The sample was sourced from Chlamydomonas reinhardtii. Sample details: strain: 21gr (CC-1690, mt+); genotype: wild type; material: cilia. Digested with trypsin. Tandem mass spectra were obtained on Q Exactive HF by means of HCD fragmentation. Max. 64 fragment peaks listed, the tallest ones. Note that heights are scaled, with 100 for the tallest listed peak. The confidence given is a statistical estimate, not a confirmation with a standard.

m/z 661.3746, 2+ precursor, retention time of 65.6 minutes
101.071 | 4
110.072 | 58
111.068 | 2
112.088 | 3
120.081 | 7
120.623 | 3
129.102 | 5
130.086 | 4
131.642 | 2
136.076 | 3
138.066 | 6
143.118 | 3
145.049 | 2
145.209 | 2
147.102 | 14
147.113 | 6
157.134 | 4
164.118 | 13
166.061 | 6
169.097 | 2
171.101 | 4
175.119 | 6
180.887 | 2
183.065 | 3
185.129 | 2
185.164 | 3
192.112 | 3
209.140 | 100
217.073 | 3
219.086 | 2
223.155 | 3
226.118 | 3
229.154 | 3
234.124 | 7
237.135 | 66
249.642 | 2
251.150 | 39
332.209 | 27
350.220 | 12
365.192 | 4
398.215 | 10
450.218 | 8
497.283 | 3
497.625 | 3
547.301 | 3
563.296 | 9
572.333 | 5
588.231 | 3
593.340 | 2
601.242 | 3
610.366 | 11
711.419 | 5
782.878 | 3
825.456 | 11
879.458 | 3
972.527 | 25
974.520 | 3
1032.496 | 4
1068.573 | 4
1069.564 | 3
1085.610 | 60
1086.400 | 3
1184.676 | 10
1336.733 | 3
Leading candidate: HVIFNTPQRPL
P(correct): 99%
Mods: none | Elemental formula: C61H96N18O15 | Calculated monoisotopic mass: 1320.7303 Da | Intensity explained: 65% | Cleavages seen: 7 of 10 | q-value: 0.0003 | Observed mass: 1320.735 Da | Cleavage: one end was not made by the enzyme | Residues the ladder does not order: P7-R9, P10-L11
Marked peaks: immonium Q at 101.071 | immonium H at 110.072 | immonium R-NH3 at 112.088 | immonium F at 120.081 | a2 at 209.140 | internal PQ at 226.118 | y2 at 229.154 | b2 at 237.135 | b3-H2O at 332.209 | b3 at 350.220 | b4 at 497.283 | b9++ at 547.301 | y5-NH3 at 593.340 | y5 at 610.366 | y6 at 711.419 | y7 at 825.456 | y8 at 972.527 | y9-NH3 at 1068.573 | y9 at 1085.610 | y10 at 1184.676